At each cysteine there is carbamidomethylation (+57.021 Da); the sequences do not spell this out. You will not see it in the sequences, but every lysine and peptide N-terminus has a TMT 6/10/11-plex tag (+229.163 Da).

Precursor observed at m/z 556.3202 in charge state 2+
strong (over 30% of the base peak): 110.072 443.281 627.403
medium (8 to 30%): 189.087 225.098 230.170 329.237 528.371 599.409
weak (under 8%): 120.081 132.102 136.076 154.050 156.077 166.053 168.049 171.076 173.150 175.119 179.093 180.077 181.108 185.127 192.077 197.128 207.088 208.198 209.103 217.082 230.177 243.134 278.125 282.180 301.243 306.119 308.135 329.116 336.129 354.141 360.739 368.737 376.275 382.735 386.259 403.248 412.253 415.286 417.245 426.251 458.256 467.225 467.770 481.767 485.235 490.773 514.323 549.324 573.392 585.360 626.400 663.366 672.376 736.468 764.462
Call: VNLAHSEI, 90%
PTMs: only the fixed ones; Monoisotopic mass: 1110.6236 Da; Matched intensity: 81%; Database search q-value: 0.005; From protein: Transmembrane protein 59 (TMEM59, Q9BXS4); Neutral mass: 1110.626 Da; Stretches of unproven order: L3-A4
Matched peaks: 110.072 = imm(H) | 132.102 = y1 | 181.108 = internal AH-CO | 185.127 = internal LA | 189.087 = internal SE-CO | 207.088 = internal HS-H2O | 209.103 = internal AH | 217.082 = internal SE | 225.098 = internal HS | 230.170 = whole tag | 243.134 = y2-H2O | 301.243 = a1 | 329.237 = b1 | 336.129 = internal HSE-H2O | 354.141 = internal HSE | 382.735 = b5++ | 415.286 = a2 | 417.245 = b6-H2O++ | 426.251 = b6++ | 443.281 = b2 | 467.225 = y4-H2O | 481.767 = b7-H2O++ | 485.235 = y4 | 490.773 = b7++ | 528.371 = a3 | 599.409 = a4 | 627.403 = b4 | 736.468 = a5 | 764.462 = b5

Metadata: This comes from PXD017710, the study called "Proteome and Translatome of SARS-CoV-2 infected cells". Organism of origin: Homo sapiens. Sample details: run type: fraction series; material: cells; fraction: 3. Proteins were digested with trypsin. For these measurements the instrument was Q Exactive HF and fragmentation was done by HCD.